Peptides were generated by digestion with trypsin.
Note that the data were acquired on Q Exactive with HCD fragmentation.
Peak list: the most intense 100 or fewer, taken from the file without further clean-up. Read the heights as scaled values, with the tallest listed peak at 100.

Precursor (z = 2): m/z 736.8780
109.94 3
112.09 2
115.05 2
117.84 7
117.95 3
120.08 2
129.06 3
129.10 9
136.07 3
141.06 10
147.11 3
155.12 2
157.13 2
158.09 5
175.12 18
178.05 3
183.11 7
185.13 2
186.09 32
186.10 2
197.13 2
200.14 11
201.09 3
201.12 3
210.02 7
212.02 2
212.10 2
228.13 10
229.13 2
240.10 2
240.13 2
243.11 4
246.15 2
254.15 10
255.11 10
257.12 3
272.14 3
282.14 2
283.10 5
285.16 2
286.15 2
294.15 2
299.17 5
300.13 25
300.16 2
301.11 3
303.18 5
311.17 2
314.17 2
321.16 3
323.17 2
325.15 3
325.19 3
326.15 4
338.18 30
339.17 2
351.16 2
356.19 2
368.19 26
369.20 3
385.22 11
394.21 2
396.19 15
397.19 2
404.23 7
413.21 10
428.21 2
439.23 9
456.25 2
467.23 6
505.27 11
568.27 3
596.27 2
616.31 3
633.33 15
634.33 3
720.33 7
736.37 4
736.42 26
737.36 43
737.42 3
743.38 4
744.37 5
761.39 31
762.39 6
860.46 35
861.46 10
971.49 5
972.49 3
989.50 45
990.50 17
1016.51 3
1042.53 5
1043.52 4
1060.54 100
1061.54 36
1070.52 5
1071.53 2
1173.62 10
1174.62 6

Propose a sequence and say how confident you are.
GGANIAEVQQTTGAR
Estimated confidence: 99%
Also possible: none found

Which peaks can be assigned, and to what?
175.12 is y1 | 246.15 is y2 | 303.18 is y3 | 404.23 is y4 | 505.27 is y5 | 633.33 is y6 | 761.39 is y7 | 860.46 is y8 | 989.50 is y9 | 1060.54 is y10 | 1173.62 is y11 | 115.05 is b2 | 186.09 is b3 | 300.13 is b4 | 413.21 is b5 | 229.13 is y2-NH3 | 286.15 is y3-NH3 | 616.31 is y6-NH3 | 743.38 is y7-H2O | 744.37 is y7-NH3 | 971.49 is y9-H2O | 1042.53 is y10-H2O | 1043.52 is y10-NH3 | 283.10 is b4-NH3 | 396.19 is b5-NH3 | 467.23 is b6-NH3 | 596.27 is b7-NH3 | 158.09 is a3 | 272.14 is a4 | 385.22 is a5 | 129.06 is int GA | 157.13 is int IA-CO | 185.13 is int IA | 200.14 is int NI-CO | 201.09 is int AE | 228.13 is int NI | 243.11 is int GAN | 257.12 is int QQ | 282.14 is int AEV-H2O | 299.17 is int ANI | 300.16 is int AEV | 314.17 is int IAE | 356.19 is int VQQ | 428.21 is int NIAE | 112.09 is Imm-R-NH3 | 397.19 is b5-NH3 iso1 | 634.33 is y6 iso1 | 762.39 is y7 iso1 | 861.46 is y8 iso1 | 990.50 is y9 iso1 | 1061.54 is y10 iso1 | 1174.62 is y11 iso1

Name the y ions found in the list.
y1, y2, y3, y4, y5, y6, y7, y8, y9, y10 and y11.

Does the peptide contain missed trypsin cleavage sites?
No missed cleavages.

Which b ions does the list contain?
b2, b3, b4 and b5.